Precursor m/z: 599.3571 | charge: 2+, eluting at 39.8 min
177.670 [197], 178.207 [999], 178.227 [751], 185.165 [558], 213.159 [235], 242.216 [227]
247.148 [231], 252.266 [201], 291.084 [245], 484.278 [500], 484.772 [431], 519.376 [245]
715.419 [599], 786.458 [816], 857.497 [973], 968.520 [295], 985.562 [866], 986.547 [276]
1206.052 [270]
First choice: VLQAAAK[GG]NIR - probable, 90%
Elemental formula: C51H92N18O15 | Precursor error: +0.6 ppm | Bond coverage: 4 of 9 | Protein: V-type proton ATPase 116 kDa subunit a 1 (ATP6V0A1, Q93050) | Protein's organism: Homo sapiens | Order not fixed by the main ion series: V1-L2, A6-R10
Fragment ions: {"y7": 857.497, "y8": 985.562, "y6": 786.458, "y5": 715.419, "a2": 185.165, "y8-NH3 2+": 484.772, "y8-NH3": 968.520, "b2": 213.159}

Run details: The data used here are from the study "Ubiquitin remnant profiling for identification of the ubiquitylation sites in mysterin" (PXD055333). The sample comes from Homo sapiens. Protease for the digest: trypsin. The mass spectrometer used was Orbitrap Fusion Lumos, with HCD as the fragmentation method.